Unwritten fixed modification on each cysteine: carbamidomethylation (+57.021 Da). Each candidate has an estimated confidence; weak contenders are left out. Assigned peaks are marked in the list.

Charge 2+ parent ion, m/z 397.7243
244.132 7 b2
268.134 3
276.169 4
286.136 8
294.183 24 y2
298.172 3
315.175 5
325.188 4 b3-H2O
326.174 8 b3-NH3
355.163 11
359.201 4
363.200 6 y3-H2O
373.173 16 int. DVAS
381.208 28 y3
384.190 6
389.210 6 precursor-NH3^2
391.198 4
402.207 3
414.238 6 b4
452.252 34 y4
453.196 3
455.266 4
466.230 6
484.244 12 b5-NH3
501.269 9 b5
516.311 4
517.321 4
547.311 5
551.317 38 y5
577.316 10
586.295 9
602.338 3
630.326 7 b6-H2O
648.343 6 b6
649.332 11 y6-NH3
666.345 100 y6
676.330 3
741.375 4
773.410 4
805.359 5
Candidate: KDVASFK - confident, 99%
Modified residues: none | Chemical formula: C36H59N9O11 | Precursor error: +0.8 ppm | Matched intensity: 74% | Bond coverage: 6 of 6 | Observed mass: 793.434 Da | Order not fixed by the main ion series: none

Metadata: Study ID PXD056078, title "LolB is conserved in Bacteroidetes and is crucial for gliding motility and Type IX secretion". Origin (species): Flavobacterium johnsoniae. The peptides result from digestion with trypsin. Instrument for these spectra: timsTOF Pro.